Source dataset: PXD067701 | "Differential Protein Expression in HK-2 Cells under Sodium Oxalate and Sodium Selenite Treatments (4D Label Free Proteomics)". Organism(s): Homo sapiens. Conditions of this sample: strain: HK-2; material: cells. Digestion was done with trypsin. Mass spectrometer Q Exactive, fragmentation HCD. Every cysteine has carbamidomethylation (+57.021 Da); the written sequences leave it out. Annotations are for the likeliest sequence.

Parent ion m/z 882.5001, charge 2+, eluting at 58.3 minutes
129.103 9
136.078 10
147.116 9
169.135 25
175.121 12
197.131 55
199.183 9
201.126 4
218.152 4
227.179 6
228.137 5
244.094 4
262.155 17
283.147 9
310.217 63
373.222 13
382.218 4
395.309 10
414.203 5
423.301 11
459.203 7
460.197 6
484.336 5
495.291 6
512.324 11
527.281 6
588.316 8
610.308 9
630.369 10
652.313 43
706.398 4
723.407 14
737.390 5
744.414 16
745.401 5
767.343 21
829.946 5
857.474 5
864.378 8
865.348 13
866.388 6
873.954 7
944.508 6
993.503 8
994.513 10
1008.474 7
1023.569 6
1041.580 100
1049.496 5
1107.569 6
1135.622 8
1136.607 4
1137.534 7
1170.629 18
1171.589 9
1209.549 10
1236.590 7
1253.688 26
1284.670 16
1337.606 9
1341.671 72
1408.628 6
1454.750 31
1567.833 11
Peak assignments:
169.135: a2
175.121: y1
197.131: b2
199.183: int LI-CO
201.126: int SL
227.179: int LI
244.094: int NE
310.217: b3
373.222: y3
395.309: a4
414.203: int IGNE
423.301: b4
588.316: y5
706.398: b7-NH3
723.407: b7
744.414: y7
857.474: y8
944.508: y9
1023.569: y10-H2O
1041.580: y10
1170.629: y11
1284.670: y12
1341.671: y13
1454.750: y14
1567.833: y15
Best match: PVLIGNEPSLGVSQPTR 0.99
Formula: C77H130N22O25; Precursor mass error: +15.8 ppm; Share of listed intensity explained: 59%; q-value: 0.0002; Protein: Branched-chain-amino-acid aminotransferase, mitochondrial (BCAT2, O15382); Protein positions: 171-187; Species: Homo sapiens; Measured neutral mass: 1762.986 Da; Order not fixed by the main ion series: P1-V2, G11-V12, S13-Q14, P15-T16